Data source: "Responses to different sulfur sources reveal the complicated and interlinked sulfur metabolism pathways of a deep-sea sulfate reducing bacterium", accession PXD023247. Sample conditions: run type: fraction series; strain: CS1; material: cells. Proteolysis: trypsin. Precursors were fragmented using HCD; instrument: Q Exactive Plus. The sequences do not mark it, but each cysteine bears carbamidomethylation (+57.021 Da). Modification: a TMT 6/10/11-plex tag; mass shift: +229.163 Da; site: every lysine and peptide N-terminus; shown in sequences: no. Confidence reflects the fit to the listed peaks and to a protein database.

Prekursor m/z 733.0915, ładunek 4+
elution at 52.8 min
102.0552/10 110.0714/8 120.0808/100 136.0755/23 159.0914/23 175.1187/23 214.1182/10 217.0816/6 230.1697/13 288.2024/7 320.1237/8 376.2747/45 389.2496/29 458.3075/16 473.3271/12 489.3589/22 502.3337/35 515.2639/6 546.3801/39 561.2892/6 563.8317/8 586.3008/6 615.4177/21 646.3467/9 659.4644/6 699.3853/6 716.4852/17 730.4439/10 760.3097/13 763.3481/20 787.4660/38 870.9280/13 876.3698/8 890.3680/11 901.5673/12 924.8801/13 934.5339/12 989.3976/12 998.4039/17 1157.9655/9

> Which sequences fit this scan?
AMESDWTCDHGPYSEFGDLLTLR [0.99]

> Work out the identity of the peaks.
  175.1187 y_1
  288.2024 y_2
  389.2496 y_3
  502.3337 y_4
  615.4177 y_5
  730.4439 y_6
  787.4660 y_7
  934.5339 y_8
  561.2892 b_3
  763.3481 b_5
  760.3097 b_11(2+)
  890.3680 b_13(2+)
  998.4039 b_15(2+)
  1157.9655 b_18(2+)
  924.8801 b_14-H2O(2+)
  989.3976 b_15-H2O(2+)
  217.0816 int. ES
  320.1237 int. FGD
  102.0552 imm(E)
  110.0714 imm(H)
  120.0808 imm(F)
  136.0755 imm(Y)
  159.0914 imm(W)
  230.1697 tag ion

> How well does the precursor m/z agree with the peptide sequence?
The calculated m/z is 733.0888, so the error is +3.7 ppm.